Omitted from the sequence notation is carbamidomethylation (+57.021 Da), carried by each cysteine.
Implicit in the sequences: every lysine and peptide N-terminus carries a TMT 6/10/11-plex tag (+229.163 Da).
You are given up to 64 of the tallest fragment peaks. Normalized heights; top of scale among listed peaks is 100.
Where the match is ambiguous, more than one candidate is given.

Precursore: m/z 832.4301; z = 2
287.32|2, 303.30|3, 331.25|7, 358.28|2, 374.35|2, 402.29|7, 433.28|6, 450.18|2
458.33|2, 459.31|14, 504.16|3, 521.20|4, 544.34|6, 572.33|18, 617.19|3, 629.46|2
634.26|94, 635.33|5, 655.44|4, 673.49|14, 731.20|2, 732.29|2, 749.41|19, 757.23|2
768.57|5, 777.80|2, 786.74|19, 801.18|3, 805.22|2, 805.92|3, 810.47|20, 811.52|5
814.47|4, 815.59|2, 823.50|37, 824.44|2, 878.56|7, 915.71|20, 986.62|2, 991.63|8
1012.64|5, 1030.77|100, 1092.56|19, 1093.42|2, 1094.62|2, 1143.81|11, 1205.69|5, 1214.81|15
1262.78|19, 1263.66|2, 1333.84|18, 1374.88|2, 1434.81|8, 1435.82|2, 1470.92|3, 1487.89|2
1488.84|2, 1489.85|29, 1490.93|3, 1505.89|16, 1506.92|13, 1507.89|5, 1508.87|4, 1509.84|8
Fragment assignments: 450.18 y3 +CDR, 521.20 y4 +A, 634.26 y5 +L, 749.41 y6 +D, 878.56 y7 +E, 991.63 y8 +L, 1092.56 y9 +T, 1205.69 y10 +L, 1262.78 y11 +G, 1333.84 y12 +A, 331.25 b1 +T, 402.29 b2 +A, 459.31 b3 +G, 572.33 b4 +L, 673.49 b5 +T, 786.74 b6 +L, 915.71 b7 +E, 1030.77 b8 +D, 1143.81 b9 +L, 1214.81 b10 +A, 1374.88 b11 +C, 1489.85 b12 +D, 433.28 y3-NH3, 504.16 y4-NH3, 655.44 b5-H2O, 768.57 b6-H2O, 1012.64 b8-H2O, 303.30 a1, 374.35 a2, 544.34 a4, 823.50 parent-H2O++, 635.33 y5 isotope, 1093.42 y9 isotope, 1263.66 y11 isotope, 1490.93 b12 isotope
Candidate peptides: {"TAGLTLEDLACDR": "99%"}
Modifications: only the fixed ones; Formula: C66[13C]4H119N18[15N]O25S; Theoretical neutral mass: 1662.8450 Da; Mass error: +0.4 ppm; Share of listed intensity explained: 81%; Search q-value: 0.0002; Taxon: Paratrimastix pyriformis; Order not fixed by the main ion series: none

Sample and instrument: The sample was prepared from Paratrimastix pyriformis. Sample conditions: material: cells; tmt channels: differential centrifugation subcellular fractions (LOPIT). Digestion: trypsin. The fragmentation method was CID, and the measurements were made on Orbitrap Fusion. Fragment tolerance: 0.5 m/z.